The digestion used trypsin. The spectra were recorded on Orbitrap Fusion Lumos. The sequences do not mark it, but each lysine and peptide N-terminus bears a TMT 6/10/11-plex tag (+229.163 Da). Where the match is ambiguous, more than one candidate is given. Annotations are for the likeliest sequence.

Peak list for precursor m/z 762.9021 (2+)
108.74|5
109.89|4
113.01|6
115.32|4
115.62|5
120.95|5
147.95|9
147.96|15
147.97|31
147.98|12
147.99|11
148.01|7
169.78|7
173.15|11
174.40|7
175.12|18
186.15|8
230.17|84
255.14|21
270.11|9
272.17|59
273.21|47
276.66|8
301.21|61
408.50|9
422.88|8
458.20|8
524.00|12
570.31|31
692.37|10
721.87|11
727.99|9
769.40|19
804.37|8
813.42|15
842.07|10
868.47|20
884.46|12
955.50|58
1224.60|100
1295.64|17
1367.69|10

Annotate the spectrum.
{"175.12": "y1", "272.17": "y2", "813.42": "y7", "884.46": "y8", "955.50": "y9", "1224.60": "y12", "301.21": "b1", "570.31": "b4", "769.40": "b7", "868.47": "b8", "255.14": "y2-NH3", "273.21": "a1", "270.11": "int(PGD)", "230.17": "intact tag"}

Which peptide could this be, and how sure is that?
APGDAAGVQQEPR - 99%